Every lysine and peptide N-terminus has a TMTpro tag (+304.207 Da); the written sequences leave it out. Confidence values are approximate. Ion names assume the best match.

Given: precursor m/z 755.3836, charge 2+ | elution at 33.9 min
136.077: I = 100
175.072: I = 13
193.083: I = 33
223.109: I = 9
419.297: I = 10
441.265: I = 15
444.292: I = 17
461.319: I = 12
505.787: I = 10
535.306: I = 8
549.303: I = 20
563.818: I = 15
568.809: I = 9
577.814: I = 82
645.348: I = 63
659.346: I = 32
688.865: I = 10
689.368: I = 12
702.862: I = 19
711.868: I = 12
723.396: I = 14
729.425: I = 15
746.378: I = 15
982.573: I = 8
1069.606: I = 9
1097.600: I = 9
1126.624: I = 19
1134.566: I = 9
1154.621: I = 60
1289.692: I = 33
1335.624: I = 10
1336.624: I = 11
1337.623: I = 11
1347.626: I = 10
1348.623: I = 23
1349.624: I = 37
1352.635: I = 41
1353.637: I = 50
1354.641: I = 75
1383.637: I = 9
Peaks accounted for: 193.08 = y2, 461.32 = b1, 505.79 = b6++, 1097.60 = b7, 549.30 = b7++, 1154.62 = b8, 577.81 = b8++, 659.35 = b9++, 702.86 = b10++, 175.07 = y2-H2O, 729.43 = b4-NH3, 568.81 = b8-H2O++, 1069.61 = a7, 1126.62 = a8, 746.38 = parent-H2O++, 136.08 = Imm-Y
Interpretation: RPSTYTSGYSS
Reliability: 0.99
Mods: only the fixed ones | Chemical formula: C59[13C]7H101N15[15N]2O23 | Error: +6.3 ppm | Intensity explained: 47% | Bond coverage: 6 of 10 | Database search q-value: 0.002 | Observed mass: 1508.753 Da | Order taken from the database: P2-T6

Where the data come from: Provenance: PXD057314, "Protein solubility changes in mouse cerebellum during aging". The biological material was derived from Mus musculus. The study examines how protein solubility in mouse cerebellum changes with age, profiling soluble and insoluble (insolubilome) tissue fractions. Samples were pooled in one 18-plex TMT set, and each run is one basic pH reverse phase fraction of that pooled mix. Sample details: run type: fraction series; material: cerebellum; fraction: 54. Proteins were subjected to digestion with trypsin. Fragmentation: HCD; instrument: Orbitrap Exploris 480.